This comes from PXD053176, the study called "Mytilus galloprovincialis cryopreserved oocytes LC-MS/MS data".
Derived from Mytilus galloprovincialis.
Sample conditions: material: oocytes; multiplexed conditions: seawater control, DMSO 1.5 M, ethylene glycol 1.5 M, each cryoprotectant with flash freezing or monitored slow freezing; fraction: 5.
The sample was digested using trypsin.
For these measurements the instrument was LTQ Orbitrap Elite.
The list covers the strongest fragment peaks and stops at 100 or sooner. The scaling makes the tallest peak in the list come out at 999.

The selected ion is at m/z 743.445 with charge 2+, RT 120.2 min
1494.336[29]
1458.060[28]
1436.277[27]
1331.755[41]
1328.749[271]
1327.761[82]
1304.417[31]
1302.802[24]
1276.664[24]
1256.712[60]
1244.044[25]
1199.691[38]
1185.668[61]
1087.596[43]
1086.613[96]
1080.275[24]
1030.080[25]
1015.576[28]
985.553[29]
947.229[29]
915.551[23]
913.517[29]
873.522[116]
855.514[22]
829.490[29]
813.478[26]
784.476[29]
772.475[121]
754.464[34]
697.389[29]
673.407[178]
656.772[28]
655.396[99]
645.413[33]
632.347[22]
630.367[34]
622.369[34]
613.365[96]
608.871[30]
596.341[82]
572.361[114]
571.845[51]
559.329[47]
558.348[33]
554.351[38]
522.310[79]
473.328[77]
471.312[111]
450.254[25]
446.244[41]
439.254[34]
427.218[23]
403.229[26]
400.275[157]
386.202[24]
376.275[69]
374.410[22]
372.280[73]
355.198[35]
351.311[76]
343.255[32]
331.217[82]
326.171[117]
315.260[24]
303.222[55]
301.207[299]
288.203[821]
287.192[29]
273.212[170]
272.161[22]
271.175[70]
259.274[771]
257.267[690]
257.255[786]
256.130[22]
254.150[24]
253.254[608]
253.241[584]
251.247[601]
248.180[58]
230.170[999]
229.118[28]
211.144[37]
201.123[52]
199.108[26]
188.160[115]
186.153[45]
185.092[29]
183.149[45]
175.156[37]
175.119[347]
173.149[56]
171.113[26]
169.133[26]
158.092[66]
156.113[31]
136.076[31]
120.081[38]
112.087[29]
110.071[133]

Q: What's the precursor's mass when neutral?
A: 1484.875 Da, the result of (m/z minus 1.00728) times 2.

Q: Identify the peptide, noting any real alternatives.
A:
#1 [+229.1629]-AVATTVTPLDLR: near certain

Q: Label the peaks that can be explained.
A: imm. R-NH3 at 112.09; y1-NH3 at 158.09; y1 at 175.12; cleaved tag at 230.17; int. VAT-H2O at 254.15; y2-NH3 at 271.18; int. VAT at 272.16; a1 at 273.21; y2 at 288.20; b1 at 301.21; int. PLD at 326.17; a2 at 372.28; y3-NH3 at 386.20; b2 at 400.28; y3 at 403.23; int. TPLD at 427.22; int. PLDL at 439.25; b3 at 471.31; b4-H2O at 554.35; b4 at 572.36; y5-NH3 at 596.34; y5 at 613.37; a5 at 645.41; b5-H2O at 655.40; b5 at 673.41; y6-NH3 at 697.39; b6-H2O at 754.46; b6 at 772.48; y7 at 813.48; b7-H2O at 855.51; b7 at 873.52; y9 at 1015.58; y10 at 1086.61

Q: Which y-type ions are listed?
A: y1, y2, y3, y5, y7, y9 and y10.

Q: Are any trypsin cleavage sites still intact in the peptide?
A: Zero.